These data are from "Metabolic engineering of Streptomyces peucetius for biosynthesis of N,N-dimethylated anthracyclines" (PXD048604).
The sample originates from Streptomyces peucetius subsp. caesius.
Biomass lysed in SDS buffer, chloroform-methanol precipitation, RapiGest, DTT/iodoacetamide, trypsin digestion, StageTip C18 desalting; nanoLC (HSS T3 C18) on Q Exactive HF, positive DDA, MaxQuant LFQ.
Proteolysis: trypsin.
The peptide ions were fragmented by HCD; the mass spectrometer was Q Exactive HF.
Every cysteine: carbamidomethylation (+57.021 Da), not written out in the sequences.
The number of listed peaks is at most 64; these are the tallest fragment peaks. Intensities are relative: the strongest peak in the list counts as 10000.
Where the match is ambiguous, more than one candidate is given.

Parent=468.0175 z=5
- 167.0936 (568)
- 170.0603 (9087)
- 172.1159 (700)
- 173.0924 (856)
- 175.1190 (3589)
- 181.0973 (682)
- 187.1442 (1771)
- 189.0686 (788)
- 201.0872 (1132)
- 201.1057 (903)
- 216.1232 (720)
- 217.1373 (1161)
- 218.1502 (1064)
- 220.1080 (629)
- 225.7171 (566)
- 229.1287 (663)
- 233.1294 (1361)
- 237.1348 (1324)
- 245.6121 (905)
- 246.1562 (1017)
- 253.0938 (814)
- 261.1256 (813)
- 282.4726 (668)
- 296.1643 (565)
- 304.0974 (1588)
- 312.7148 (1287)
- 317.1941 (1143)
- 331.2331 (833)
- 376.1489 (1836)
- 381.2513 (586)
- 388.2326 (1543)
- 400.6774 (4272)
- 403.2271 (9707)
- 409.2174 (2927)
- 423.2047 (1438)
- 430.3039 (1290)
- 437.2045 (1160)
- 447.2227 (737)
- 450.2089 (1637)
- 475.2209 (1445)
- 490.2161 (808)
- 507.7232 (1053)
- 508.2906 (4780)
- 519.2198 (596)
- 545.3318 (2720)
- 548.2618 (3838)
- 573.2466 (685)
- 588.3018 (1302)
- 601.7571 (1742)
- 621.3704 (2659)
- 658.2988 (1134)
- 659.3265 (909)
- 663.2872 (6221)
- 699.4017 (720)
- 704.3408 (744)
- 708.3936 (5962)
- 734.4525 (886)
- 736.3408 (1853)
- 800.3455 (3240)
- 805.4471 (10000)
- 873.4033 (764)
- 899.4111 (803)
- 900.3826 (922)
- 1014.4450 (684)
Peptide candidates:
1. WTLHGTGHMLGMDVHDCAAAR (99%)
Modifications: only the fixed ones
Formula: C98H150N32O29S3
Calculated mass: 2335.0409 Da
Error: +4.4 ppm
Intensity explained: 31%
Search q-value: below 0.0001
Organism: Streptomyces peucetius
Neutral mass: 2335.051 Da
Peaks accounted for:
175.1190 y1
229.1287 y2-NH3
246.1562 y2
304.0974 internal-GMD
317.1941 y3
388.2326 y4
400.6774 y7++
409.2174 internal-TLHG
450.2089 y8++
507.7232 y9++
548.2618 y5
573.2466 y10++
601.7571 y11++
658.2988 y12++
663.2872 y6
800.3455 y7
899.4111 y8
1014.4450 y9
Probably co-isolated: MPYDVLAK (2+), giving y2 218.1502, y3 331.2331, y4 430.3039, y5 545.3318, y6 708.3936, y7 805.4471